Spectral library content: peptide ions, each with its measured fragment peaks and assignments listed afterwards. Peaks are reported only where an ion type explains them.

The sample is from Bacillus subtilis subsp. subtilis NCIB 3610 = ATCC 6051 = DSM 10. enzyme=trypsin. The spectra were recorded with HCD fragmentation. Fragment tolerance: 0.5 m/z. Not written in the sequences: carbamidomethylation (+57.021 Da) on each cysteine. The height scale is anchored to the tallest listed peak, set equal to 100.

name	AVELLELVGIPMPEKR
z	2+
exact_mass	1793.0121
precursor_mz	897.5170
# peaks
[300.2,57] <b3>
[303.2,27] <y2>
[385.3,9] <a4>
[413.2,43] <b4>
[414.2,15] <b4 13C>
[498.2,9] <a5>
[512.2,13] <y4-NH3>
[526.2,24] <b5>
[529.2,22] <y4>
[655.3,40] <b6>
[656.3,21] <b6 13C>
[757.3,100] <y6>
[768.3,25] <b7>
[870.4,15] <y7>
[927.4,86] <y8>
[1026.5,35] <y9>
[1139.6,18] <y10>
$$$$
ID confidence: firm, 99%